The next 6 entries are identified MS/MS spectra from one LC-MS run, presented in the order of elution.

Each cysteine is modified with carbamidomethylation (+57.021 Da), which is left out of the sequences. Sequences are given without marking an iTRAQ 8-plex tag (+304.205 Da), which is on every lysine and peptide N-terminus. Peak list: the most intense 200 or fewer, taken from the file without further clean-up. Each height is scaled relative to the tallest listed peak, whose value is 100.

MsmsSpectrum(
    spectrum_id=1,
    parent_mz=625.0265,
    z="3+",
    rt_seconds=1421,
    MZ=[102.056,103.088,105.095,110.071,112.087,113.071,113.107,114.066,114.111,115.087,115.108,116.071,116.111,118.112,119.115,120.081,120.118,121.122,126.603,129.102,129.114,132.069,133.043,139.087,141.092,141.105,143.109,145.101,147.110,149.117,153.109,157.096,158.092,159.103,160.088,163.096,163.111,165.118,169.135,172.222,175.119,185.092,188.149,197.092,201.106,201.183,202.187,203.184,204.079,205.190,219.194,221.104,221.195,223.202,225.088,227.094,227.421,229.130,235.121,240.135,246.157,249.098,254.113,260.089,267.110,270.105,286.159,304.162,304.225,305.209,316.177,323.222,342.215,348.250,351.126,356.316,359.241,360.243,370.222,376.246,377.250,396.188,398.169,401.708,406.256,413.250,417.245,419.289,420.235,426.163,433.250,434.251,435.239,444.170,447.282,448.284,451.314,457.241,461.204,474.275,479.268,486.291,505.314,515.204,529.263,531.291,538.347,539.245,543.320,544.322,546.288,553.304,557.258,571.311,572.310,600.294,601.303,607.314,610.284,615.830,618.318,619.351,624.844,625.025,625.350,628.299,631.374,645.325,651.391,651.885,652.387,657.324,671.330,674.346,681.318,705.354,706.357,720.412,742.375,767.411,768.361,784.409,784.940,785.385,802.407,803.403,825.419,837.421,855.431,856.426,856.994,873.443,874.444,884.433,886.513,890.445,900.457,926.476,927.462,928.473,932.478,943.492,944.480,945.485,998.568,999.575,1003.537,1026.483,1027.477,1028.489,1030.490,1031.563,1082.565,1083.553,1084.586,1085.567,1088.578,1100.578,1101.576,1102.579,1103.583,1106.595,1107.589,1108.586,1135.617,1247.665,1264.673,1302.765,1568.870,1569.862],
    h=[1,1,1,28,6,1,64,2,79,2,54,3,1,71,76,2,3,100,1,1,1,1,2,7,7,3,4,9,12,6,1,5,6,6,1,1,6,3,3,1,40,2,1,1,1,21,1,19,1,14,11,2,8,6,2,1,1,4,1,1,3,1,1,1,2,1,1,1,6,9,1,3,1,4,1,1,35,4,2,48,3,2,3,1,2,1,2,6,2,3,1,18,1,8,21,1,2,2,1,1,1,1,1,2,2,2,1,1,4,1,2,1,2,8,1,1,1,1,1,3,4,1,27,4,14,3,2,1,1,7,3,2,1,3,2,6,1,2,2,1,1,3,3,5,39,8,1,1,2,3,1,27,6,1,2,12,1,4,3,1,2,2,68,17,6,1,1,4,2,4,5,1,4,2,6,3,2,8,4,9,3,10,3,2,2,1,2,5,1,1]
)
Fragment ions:
175.119 y1 +R
304.162 y2 +E
417.245 y3 +L
546.288 y4 +E
674.346 y5 +Q
1302.765 y8 +PVK
651.885 y8++
720.412 y9++ +H
434.251 b1 +E
571.311 b2 +H
286.159 b2++
158.092 y1-NH3
529.263 y4-NH3
657.324 y5-NH3
553.304 b2-H2O
406.256 a1
543.320 a2
619.351 precursor-NH3+++
625.025 precursor+++
102.056 immonium E
110.071 immonium H
112.087 immonium R-NH3
129.114 immonium R
305.209 cleaved tag
113.107 reporter
114.111 reporter
115.108 reporter
116.111 reporter
118.112 reporter
119.115 reporter
120.118 reporter
121.122 reporter
544.322 a2 M+1
572.310 b2 M+1
652.387 y8++ M+1
Suggested sequence: EHPVKQELER - 0.99
Modifications: only the fixed ones
Molecular formula: C68[13C]14H137N23[15N]2O24
Calculated monoisotopic mass: 1872.0679 Da
Cleavages seen: 7 of 9
Protein match: Nuclear nucleic acid-binding protein C1D (C1D, A0A452G4B7)

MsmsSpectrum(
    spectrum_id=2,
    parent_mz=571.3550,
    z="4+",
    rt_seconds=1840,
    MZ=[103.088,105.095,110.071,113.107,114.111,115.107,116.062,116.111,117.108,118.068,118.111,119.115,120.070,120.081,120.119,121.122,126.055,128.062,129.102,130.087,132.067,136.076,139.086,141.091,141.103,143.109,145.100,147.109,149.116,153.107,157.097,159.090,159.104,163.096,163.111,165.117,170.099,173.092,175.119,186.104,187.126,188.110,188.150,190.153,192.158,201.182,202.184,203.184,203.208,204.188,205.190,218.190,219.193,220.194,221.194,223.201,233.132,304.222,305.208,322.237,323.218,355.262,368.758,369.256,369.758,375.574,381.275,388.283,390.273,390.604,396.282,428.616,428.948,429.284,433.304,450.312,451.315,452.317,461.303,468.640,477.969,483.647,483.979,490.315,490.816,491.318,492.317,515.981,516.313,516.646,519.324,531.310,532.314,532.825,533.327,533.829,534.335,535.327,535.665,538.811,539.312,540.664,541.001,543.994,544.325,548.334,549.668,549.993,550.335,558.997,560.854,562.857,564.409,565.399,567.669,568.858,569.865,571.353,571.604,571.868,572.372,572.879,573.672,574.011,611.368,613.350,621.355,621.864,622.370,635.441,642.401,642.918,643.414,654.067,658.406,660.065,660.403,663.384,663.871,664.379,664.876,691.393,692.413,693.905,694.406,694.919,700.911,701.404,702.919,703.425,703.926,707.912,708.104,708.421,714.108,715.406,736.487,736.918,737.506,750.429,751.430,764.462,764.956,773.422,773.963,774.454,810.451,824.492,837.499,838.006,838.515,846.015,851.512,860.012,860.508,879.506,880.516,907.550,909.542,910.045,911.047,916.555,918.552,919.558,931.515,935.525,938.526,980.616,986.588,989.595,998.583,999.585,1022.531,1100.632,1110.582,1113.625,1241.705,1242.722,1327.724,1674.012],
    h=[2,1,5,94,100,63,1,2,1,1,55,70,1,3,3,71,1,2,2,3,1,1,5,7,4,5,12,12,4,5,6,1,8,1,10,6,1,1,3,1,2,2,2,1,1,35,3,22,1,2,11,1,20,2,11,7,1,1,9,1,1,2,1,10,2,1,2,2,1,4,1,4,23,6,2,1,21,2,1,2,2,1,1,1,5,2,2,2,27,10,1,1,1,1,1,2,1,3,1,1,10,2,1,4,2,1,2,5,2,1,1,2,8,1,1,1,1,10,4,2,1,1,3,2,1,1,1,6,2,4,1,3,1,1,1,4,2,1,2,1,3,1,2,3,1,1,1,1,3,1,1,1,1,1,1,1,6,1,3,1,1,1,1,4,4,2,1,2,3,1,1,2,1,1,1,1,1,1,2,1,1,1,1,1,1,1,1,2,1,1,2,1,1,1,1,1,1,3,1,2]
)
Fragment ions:
451.315 y1 +K
564.409 y2 +L
635.441 y3 +A
736.487 y4 +T
851.512 y5 +D
998.583 y6 +F
515.981 y8+++ +KD
737.506 b1 +K
369.256 b1++
390.604 b2+++ +K
642.918 b3++ +D
428.948 b3+++
477.969 b4+++ +F
773.963 b5++ +D
516.313 b5+++
824.492 b6++ +T
549.993 b6+++
860.012 b7++ +A
573.672 b7+++
916.555 b8++ +L
611.368 b8+++
433.304 y1-H2O
764.462 y8-H2O++
907.550 b8-H2O++
571.353 precursor++++
305.208 cleaved tag
113.107 reporter
114.111 reporter
115.107 reporter
116.111 reporter
117.108 reporter
118.111 reporter
119.115 reporter
120.119 reporter
121.122 reporter
369.758 b1++ M+1
429.284 b3+++ M+1
452.317 y1 M+1
516.646 b5+++ M+1
571.604 precursor++++ M+1
574.011 b7+++ M+1
643.414 b3++ M+1
860.508 b7++ M+1
999.585 y6 M+1
Suggested sequence: KKDFDTALK - 0.99
Modifications: only the fixed ones
Molecular formula: C76[13C]28H176N24[15N]4O27
Calculated monoisotopic mass: 2281.4080 Da
Cleavages seen: 8 of 8

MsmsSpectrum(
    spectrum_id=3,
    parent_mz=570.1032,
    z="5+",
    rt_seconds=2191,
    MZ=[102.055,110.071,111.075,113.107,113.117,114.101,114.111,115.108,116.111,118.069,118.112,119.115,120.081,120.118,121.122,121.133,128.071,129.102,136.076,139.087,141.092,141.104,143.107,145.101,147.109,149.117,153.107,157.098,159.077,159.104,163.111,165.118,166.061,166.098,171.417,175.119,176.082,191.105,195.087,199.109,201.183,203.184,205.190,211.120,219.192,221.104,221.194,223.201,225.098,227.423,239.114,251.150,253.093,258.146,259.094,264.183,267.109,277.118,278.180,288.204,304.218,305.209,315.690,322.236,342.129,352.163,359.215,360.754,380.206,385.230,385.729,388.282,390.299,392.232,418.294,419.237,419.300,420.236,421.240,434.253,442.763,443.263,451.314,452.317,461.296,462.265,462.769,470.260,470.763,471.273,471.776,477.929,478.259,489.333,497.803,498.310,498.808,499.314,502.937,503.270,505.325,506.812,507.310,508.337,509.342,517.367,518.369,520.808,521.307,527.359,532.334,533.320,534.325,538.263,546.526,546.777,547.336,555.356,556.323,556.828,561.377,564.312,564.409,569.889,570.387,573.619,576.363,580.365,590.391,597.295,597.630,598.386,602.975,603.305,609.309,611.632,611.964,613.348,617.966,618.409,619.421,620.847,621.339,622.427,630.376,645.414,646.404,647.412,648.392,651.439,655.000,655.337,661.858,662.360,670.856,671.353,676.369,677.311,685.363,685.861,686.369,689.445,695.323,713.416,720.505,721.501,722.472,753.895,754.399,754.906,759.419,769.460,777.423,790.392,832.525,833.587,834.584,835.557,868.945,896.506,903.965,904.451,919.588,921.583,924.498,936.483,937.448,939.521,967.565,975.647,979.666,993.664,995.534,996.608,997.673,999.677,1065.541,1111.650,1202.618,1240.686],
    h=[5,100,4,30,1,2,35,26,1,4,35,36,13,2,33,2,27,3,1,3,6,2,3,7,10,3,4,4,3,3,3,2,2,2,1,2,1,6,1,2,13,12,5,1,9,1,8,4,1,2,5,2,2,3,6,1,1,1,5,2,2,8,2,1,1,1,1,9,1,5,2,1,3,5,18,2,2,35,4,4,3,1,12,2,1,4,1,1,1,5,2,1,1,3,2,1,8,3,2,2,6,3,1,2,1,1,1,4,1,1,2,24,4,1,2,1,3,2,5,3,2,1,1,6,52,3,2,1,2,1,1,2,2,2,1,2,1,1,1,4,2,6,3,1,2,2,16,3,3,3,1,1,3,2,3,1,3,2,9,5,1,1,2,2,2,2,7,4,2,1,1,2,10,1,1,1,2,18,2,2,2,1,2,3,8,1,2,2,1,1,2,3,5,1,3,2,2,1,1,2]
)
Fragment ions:
451.314 y1 +K
304.218 y2++ +R
720.505 y3 +L
360.754 y3++
996.608 y5 +FE
498.808 y5++
1240.686 y7 +ED
620.847 y7++
685.363 y8++ +E
753.895 y9++ +H
502.937 y9+++
903.965 y12++ +AND
602.975 y12+++
655.000 y14+++ +GV
420.236 b1 +D
533.320 b2 +L
646.404 b3 +I
392.232 b4++ +H
442.763 b5++ +T
471.273 b6++ +G
520.808 b7++ +V
1111.650 b8 +A
556.323 b8++
613.348 b9++ +N
670.856 b10++ +D
590.391 y2-NH3
832.525 y4-NH3
676.369 y8-H2O++
462.265 b6-H2O++
661.858 b10-H2O++
505.325 a2
618.409 a3
129.102 internal GV-CO
157.098 internal GV
159.077 internal TG
211.120 internal HT-CO
221.104 internal HT-H2O
225.098 internal DH-CO
239.114 internal HT
251.150 internal IH
253.093 internal DH
258.146 internal TGV
259.094 internal EE
267.109 internal HE
277.118 internal FE
102.055 immonium E
110.071 immonium H
305.209 cleaved tag
113.107 reporter
113.117 reporter
114.111 reporter
115.108 reporter
116.111 reporter
118.112 reporter
119.115 reporter
120.118 reporter
121.122 reporter
111.075 immonium H M+1
421.240 b1 M+1
443.263 b5++ M+1
452.317 y1 M+1
462.769 b6-H2O++ M+1
471.776 b6++ M+1
499.314 y5++ M+1
503.270 y9+++ M+1
521.307 b7++ M+1
534.325 b2 M+1
556.828 b8++ M+1
603.305 y12+++ M+1
647.412 b3 M+1
655.337 y14+++ M+1
662.360 b10-H2O++ M+1
671.353 b10++ M+1
685.861 y8++ M+1
686.369 y8++ M+2
754.399 y9++ M+1
754.906 y9++ M+2
Suggested sequence: DLIHTGVANDHEEDFELRK - 0.99
Modifications: only the fixed ones
Molecular formula: C110[13C]14H196N34[15N]2O40
Calculated monoisotopic mass: 2845.4820 Da
Cleavages seen: 16 of 18

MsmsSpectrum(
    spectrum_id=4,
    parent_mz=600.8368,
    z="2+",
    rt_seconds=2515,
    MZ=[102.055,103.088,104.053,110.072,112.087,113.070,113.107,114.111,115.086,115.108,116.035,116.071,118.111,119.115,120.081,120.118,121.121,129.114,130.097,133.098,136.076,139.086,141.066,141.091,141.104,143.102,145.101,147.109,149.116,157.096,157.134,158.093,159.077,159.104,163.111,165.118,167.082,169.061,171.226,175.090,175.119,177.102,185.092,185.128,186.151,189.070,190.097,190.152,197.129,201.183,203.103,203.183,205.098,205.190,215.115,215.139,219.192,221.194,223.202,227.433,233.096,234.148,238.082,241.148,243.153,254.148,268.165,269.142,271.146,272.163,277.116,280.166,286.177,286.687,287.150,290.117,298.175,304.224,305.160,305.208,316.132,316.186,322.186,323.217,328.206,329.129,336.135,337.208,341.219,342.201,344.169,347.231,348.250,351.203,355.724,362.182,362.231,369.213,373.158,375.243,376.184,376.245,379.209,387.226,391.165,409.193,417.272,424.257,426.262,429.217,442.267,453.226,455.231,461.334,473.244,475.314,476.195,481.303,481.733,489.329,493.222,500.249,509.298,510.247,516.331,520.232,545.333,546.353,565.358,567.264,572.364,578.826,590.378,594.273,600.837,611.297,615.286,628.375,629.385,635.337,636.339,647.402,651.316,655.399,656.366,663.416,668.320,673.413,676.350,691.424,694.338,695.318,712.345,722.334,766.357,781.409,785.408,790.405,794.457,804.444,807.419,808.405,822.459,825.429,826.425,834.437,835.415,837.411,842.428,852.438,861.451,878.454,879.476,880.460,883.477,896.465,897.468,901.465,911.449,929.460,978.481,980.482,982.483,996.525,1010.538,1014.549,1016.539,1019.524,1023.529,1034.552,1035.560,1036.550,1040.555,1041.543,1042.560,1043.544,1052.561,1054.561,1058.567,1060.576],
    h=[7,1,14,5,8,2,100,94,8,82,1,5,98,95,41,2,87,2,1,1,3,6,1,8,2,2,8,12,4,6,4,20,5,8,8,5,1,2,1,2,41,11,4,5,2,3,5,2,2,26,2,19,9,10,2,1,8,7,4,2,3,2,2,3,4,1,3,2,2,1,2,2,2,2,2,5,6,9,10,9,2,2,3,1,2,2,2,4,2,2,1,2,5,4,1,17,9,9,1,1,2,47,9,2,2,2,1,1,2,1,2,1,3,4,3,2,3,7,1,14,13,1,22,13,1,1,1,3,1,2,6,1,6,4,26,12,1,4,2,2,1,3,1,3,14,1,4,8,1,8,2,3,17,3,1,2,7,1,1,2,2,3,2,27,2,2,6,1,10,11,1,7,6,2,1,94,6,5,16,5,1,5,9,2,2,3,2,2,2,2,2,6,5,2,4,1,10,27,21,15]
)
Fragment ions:
175.119 y1 +R
322.186 y2 +F
379.209 y3 +G
510.247 y4 +M
611.297 y5 +T
712.345 y6 +T
825.429 y7 +L
376.245 b1 +A
489.329 b2 +L
590.378 b3 +T
691.424 b4 +T
822.459 b5 +M
879.476 b6 +G
158.093 y1-NH3
305.160 y2-NH3
362.182 y3-NH3
493.222 y4-NH3
594.273 y5-NH3
694.338 y6-H2O
695.318 y6-NH3
807.419 y7-H2O
808.405 y7-NH3
572.364 b3-H2O
673.413 b4-H2O
804.444 b5-H2O
348.250 a1
461.334 a2
600.837 precursor++
290.117 internal TMG
298.175 internal LTT-H2O
316.186 internal LTT
336.135 internal MGF
391.165 internal TTMG
104.053 immonium M
112.087 immonium R-NH3
129.114 immonium R
305.208 cleaved tag
113.107 reporter
114.111 reporter
115.108 reporter
118.111 reporter
119.115 reporter
120.118 reporter
121.121 reporter
826.425 y7 M+1
Suggested sequence: ALTTMGFR - 0.99
Modifications: only the fixed ones
Molecular formula: C46[13C]7H89N14[15N]O14S
Calculated monoisotopic mass: 1199.6639 Da
Cleavages seen: 7 of 7

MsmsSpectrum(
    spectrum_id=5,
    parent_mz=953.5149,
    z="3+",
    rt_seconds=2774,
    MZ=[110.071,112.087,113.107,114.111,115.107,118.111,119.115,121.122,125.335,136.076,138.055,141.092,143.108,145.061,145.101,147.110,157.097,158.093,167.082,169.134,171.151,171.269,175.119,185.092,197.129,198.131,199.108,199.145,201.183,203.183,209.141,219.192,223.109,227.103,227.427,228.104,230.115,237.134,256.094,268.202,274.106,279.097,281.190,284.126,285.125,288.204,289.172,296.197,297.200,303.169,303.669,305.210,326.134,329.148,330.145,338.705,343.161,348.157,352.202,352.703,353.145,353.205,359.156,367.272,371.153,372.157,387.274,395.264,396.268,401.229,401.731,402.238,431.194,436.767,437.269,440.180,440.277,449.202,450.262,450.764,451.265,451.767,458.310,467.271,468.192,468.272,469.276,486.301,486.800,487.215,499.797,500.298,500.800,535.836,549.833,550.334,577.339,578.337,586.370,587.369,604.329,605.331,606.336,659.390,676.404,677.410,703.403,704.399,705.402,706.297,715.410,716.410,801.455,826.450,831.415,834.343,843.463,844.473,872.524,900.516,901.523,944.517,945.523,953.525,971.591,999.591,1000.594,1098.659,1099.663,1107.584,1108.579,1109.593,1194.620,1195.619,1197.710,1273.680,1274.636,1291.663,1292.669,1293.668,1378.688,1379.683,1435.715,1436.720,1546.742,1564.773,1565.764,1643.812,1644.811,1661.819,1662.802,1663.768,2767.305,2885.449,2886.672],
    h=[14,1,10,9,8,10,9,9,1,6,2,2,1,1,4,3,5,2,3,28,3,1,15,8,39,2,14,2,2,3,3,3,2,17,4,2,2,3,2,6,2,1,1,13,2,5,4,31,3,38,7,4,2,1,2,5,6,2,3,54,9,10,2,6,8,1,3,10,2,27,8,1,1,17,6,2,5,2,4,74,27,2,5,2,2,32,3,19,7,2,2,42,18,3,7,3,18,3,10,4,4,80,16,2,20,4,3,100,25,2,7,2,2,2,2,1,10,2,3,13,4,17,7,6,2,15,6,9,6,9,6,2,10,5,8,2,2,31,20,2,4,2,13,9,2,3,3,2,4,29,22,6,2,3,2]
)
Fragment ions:
175.119 y1 +R
288.204 y2 +L
387.274 y3 +V
458.310 y4 +A
586.370 y5 +Q
715.410 y6 +E
843.463 y7 +Q
944.517 y8 +T
1107.584 y9 +Y
1194.620 y10 +S
1291.663 y11 +P
1378.688 y12 +S
1435.715 y13 +G
1564.773 y14 +E
1661.819 y15 +P
831.415 y15++
468.272 b1 +Y
605.331 b2 +H
303.169 b2++
704.399 b3 +V
352.703 b3++
801.455 b4 +P
401.229 b4++
900.516 b5 +V
450.764 b5++
999.591 b6 +V
500.298 b6++
1098.659 b7 +V
549.833 b7++
1197.710 b8 +V
158.093 y1-NH3
826.450 y7-NH3
1274.636 y11-NH3
1546.742 y14-H2O
1643.812 y15-H2O
1644.811 y15-NH3
703.403 b10-H2O++
440.277 a1
577.339 a2
676.404 a3
872.524 a5
971.591 a6
145.061 internal GS
157.097 internal SP-CO
167.082 internal SP-H2O
169.134 internal VP-CO
185.092 internal SP
197.129 internal VP
199.108 internal PE-CO
199.145 internal VV
209.141 internal HV-CO
227.103 internal PE
230.115 internal TQ
237.134 internal HV
284.126 internal PEG
296.197 internal VPV
329.148 internal EQA
330.145 internal PSY-H2O
348.157 internal PSY
359.156 internal TQE
371.153 internal PEGS
395.264 internal VPVV
449.202 internal PSYT
487.215 internal TQEQ
110.071 immonium H
112.087 immonium R-NH3
136.076 immonium Y
305.210 cleaved tag
113.107 reporter
114.111 reporter
115.107 reporter
118.111 reporter
119.115 reporter
121.122 reporter
198.131 internal VP M+1
228.104 internal PE M+1
297.200 internal VPV M+1
303.669 b2++ M+1
353.205 b3++ M+1
372.157 internal PEGS M+1
396.268 internal VPVV M+1
401.731 b4++ M+1
451.265 b5++ M+1
451.767 b5++ M+2
469.276 b1 M+1
500.800 b6++ M+1
550.334 b7++ M+1
587.369 y5 M+1
606.336 b2 M+1
677.410 a3 M+1
705.402 b3 M+1
716.410 y6 M+1
844.473 y7 M+1
901.523 b5 M+1
945.523 y8 M+1
1000.594 b6 M+1
1099.663 b7 M+1
1108.579 y9 M+1
1195.619 y10 M+1
1292.669 y11 M+1
1293.668 y11 M+2
1379.683 y12 M+1
1436.720 y13 M+1
1565.764 y14 M+1
Suggested sequence: YHVPVVVVPEGSPSYTQEQAVLR - 0.99
Modifications: only the fixed ones
Molecular formula: C123[13C]7H204N33[15N]O38
Calculated monoisotopic mass: 2857.5281 Da
Cleavages seen: 22 of 22

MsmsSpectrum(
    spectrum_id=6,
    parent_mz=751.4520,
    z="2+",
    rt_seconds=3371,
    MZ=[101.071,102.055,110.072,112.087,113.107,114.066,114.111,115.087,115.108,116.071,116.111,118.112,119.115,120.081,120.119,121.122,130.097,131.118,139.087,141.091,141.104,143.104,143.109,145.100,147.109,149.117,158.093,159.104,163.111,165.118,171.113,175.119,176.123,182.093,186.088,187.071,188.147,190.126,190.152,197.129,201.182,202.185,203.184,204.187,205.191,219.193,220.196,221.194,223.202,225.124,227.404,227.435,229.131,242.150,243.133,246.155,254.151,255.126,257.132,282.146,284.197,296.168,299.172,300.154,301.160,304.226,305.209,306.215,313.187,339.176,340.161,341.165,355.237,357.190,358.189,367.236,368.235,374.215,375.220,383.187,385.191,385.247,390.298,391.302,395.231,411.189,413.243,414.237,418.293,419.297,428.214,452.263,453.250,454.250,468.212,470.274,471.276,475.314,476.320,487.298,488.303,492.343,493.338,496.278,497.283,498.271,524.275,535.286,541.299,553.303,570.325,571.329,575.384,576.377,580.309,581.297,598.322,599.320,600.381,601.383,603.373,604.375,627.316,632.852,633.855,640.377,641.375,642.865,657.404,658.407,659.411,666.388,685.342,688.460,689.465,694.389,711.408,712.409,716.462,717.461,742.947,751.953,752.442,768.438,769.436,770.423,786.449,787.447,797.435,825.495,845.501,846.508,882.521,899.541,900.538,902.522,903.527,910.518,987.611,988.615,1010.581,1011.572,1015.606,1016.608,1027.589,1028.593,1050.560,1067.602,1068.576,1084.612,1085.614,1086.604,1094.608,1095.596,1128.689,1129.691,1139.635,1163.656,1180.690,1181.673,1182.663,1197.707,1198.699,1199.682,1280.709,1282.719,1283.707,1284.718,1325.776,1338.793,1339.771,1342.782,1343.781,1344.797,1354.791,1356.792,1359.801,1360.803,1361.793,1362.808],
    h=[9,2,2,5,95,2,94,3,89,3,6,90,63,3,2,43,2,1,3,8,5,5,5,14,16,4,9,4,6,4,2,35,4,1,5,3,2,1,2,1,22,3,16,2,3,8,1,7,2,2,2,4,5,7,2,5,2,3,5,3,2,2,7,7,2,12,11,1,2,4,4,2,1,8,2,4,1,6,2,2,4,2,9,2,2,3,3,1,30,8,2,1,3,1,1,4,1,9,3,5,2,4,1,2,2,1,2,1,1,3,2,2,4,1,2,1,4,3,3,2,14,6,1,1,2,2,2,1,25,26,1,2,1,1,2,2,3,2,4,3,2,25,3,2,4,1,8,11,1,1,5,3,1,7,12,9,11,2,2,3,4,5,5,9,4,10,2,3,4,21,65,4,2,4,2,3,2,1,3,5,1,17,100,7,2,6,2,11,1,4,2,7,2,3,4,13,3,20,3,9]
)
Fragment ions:
175.119 y1 +R
246.155 y2 +A
374.215 y3 +Q
487.298 y4 +L
600.381 y5 +L
657.404 y6 +G
786.449 y7 +E
899.541 y8 +L
1027.589 y9 +Q
1084.612 y10 +G
418.293 b1 +L
475.314 b2 +G
603.373 b3 +Q
716.462 b4 +L
845.501 b5 +E
902.522 b6 +G
1015.606 b7 +L
1128.689 b8 +L
158.093 y1-NH3
229.131 y2-NH3
357.190 y3-NH3
470.274 y4-NH3
640.377 y6-NH3
768.438 y7-H2O
390.298 a1
575.384 a3
688.460 a4
987.611 a7
742.947 precursor-NH3++
282.146 internal LEG-H2O
284.197 internal GLL
299.172 internal GQL
300.154 internal LEG
313.187 internal LQA
428.214 internal GQLE
101.071 immonium Q
102.055 immonium E
112.087 immonium R-NH3
305.209 cleaved tag
113.107 reporter
114.111 reporter
115.108 reporter
116.111 reporter
118.112 reporter
119.115 reporter
120.119 reporter
121.122 reporter
176.123 y1 M+1
301.160 internal LEG M+1
306.215 cleaved tag M+1
375.220 y3 M+1
391.302 a1 M+1
419.297 b1 M+1
471.276 y4-NH3 M+1
476.320 b2 M+1
488.303 y4 M+1
604.375 b3 M+1
641.375 y6-NH3 M+1
717.461 b4 M+1
846.508 b5 M+1
Suggested sequence: LGQLEGLLQAR - 0.99
Modifications: only the fixed ones
Molecular formula: C59[13C]7H116N19[15N]O19
Calculated monoisotopic mass: 1500.8931 Da
Cleavages seen: 10 of 10

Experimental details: This one is from Capra hircus. Experimental condition: strain: Anhui white goat; material: ovary; itraq mix: prepubertal and pubertal ovaries. Protein cleavage by trypsin. MS instrument: Q Exactive HF.